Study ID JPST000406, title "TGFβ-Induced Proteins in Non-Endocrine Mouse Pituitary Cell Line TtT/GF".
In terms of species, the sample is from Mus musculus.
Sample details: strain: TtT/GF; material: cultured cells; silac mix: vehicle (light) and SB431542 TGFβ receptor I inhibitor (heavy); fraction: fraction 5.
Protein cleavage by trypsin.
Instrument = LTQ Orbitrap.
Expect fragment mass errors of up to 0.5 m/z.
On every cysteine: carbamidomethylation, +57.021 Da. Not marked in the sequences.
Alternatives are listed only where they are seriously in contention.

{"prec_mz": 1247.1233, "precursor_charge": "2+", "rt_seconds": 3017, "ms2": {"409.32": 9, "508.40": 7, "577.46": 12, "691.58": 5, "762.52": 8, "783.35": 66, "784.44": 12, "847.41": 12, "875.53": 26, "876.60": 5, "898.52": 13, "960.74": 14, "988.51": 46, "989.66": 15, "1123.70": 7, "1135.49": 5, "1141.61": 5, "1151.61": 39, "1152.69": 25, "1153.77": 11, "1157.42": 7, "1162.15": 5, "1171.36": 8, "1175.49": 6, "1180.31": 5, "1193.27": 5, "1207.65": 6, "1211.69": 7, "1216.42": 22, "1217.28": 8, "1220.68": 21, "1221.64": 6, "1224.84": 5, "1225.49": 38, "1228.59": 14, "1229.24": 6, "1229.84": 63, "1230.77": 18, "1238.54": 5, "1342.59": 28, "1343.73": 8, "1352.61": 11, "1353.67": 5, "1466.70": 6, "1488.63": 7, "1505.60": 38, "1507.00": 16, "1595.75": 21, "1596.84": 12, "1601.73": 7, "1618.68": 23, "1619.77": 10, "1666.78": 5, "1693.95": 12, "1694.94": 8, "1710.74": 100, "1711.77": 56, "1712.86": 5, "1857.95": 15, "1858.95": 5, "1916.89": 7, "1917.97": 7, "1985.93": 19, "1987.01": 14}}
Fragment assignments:
- 1710.74: b15
- 783.35: y7
- 1711.77: b15 isotope
- 988.51: b9
- 1151.61: b10
- 1505.60: y13
- 1342.59: y12
- 875.53: b8
- 1152.69: b10 isotope
- 1618.68: y14
- 1220.68: b11-H2O
- 1595.75: b14
- 1985.93: b17
- 1857.95: b16
- 989.66: b9 isotope
- 1987.01: b17 isotope
- 898.52: y8
- 784.44: y7 isotope
- 847.41: a8
- 1596.84: b14 isotope
- 577.46: b5
- 1352.61: b12
- 1619.77: y14 isotope
- 409.32: y4
- 762.52: b7
- 1343.73: y12 isotope
- 1488.63: y13-NH3
- 1916.89: y17
- 1917.97: y17 isotope
- 508.40: y5
- 1601.73: y14-NH3
- 1466.70: b13
- 876.60: b8 isotope
- 1135.49: b20++
- 1353.67: b12 isotope
- 1858.95: b16 isotope
- 1141.61: y10
Possible peptides:
  TSR[+6.0201]PENAIIYSNNEDFQVGQAK[+6.0201] (prob. 99%)
Chemical formula: C94[13C]12H165N31O38
Share of listed intensity explained: 70%
Bond coverage: 13 of 21
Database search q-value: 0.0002
From protein: Transketolase (Tkt, P40142)
Location: 472-493
Organism: Mus musculus
Observed mass: 2492.232 Da
Residues the ladder does not order: T1-E5, N6-A7, S11-N12, G19-Q20, A21-K22